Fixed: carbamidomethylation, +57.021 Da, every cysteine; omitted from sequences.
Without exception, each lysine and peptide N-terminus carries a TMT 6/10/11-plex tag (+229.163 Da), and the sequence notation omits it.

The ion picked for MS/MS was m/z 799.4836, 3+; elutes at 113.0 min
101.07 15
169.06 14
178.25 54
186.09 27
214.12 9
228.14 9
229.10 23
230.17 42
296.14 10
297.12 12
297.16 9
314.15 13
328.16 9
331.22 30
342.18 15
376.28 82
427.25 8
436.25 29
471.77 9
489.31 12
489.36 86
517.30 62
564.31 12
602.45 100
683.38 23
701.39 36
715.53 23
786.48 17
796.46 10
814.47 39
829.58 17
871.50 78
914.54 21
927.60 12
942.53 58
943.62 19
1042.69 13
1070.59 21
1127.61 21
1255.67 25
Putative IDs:
#1 TWPSLGAQGQVVNNIILK	almost certain, 99%
Molecular formula: C104[13C]8H184N26[15N]2O29; Calculated mass: 2395.3993 Da; Bond coverage: 16 of 17; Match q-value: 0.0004; Protein match: Transcriptional regulator, XRE family (Dhaf_3128, B8G090); Position in protein: 239-256
Peak labels: {"Imm-Q": 101.07, "int QG": 186.09, "int VN": 214.12, "int QV": 228.14, "int NN": 229.10, "cleaved tag": 230.17, "int QGQ": 314.15, "int VNN": 328.16, "b1": 331.22, "int NNI": 342.18, "y1": 376.28, "a2": 489.31, "y2": 489.36, "b2": 517.30, "y3": 602.45, "b4-H2O": 683.38, "b4": 701.39, "y4": 715.53, "a5": 786.48, "b5-H2O": 796.46, "b5": 814.47, "y5": 829.58, "b6": 871.50, "a7": 914.54, "b7": 942.53, "y6": 943.62, "y7": 1042.69, "b8": 1070.59, "b9": 1127.61, "b10": 1255.67}

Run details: The biological material was derived from Desulfitobacterium hafniense DCB-2. Cleaved with trypsin. Instrument: Orbitrap Fusion Lumos (fragmentation by HCD).